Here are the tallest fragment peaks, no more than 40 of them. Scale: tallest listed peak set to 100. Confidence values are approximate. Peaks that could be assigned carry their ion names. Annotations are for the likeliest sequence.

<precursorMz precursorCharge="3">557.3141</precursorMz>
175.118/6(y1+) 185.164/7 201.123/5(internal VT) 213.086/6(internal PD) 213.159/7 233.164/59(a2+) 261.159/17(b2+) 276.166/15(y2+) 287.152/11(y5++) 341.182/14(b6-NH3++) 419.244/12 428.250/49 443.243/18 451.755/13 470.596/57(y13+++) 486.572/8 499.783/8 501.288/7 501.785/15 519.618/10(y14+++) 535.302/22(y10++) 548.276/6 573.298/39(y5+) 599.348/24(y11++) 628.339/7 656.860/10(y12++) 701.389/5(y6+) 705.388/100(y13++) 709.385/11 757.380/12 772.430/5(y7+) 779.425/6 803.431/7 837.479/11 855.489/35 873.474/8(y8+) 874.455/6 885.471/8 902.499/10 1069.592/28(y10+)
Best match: IFPDKPVTAKPAETR
Probability: 0.99
Modified residues: none; Monoisotopic mass: 1668.9199 Da; Precursor error: +0.3 ppm; Intensity explained: 63%; Cleavages seen: 11 of 14; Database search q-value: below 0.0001

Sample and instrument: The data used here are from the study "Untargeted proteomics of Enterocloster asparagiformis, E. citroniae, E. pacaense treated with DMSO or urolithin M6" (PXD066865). Proteolysis was carried out with trypsin. What were the spectra measured on? Orbitrap Fusion.